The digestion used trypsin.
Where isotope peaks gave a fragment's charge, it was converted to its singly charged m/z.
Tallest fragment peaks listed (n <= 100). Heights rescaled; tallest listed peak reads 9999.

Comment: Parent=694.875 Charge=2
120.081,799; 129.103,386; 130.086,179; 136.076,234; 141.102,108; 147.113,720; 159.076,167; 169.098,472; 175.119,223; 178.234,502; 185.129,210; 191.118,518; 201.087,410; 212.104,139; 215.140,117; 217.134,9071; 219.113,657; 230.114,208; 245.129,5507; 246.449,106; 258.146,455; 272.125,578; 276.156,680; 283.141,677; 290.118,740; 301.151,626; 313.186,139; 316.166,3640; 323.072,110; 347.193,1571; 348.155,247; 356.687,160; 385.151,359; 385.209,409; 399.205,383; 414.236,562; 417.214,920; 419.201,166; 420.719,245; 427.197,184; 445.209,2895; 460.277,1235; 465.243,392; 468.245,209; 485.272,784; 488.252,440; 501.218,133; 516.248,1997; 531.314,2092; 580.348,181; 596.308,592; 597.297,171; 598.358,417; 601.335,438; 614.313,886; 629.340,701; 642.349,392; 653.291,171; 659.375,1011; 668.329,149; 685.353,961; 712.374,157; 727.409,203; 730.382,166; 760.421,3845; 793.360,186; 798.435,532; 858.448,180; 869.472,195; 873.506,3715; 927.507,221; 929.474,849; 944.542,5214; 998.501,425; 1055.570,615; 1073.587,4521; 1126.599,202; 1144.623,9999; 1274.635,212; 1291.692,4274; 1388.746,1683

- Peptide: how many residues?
  Residues: 13.

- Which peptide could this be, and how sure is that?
  PFAEALTQALAEK
Conf.: confident

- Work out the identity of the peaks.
  120.081 (immonium F), 129.103 (y1-H2O), 130.086 (y1-NH3), 147.113 (y1), 185.129 (int. AL), 191.118 (int. FA-CO), 201.087 (int. AE), 212.104 (int. TQ-H2O), 215.140 (int. LT), 217.134 (a2), 219.113 (int. FA), 230.114 (int. TQ), 245.129 (b2), 258.146 (y2-H2O), 272.125 (int. AEA), 276.156 (y2), 283.141 (int. TQA-H2O), 301.151 (int. TQA), 313.186 (int. QAL), 316.166 (b3), 347.193 (y3), 348.155 (int. FAE), 385.209 (int. AEAL), 414.236 (int. ALTQ), 417.214 (a4), 427.197 (b4-H2O), 445.209 (b4), 460.277 (y4), 488.252 (a5), 516.248 (b5), 531.314 (y5), 642.349 (y6-NH3), 659.375 (y6), 712.374 (b7-H2O), 730.382 (b7), 760.421 (y7), 873.506 (y8), 929.474 (b9), 944.542 (y9), 1055.570 (y10-H2O), 1073.587 (y10), 1144.623 (y11), 1291.692 (y12), 1388.746 (precursor)

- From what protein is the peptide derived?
  2-hydroxyacyl-CoA lyase (LOC113492403, A0A7E5VBS4, Trichoplusia ni), residues 341 to 353.

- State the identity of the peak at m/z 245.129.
  Peak m/z 245.129 -> b2: the first 2 residues (PF), charge 1+.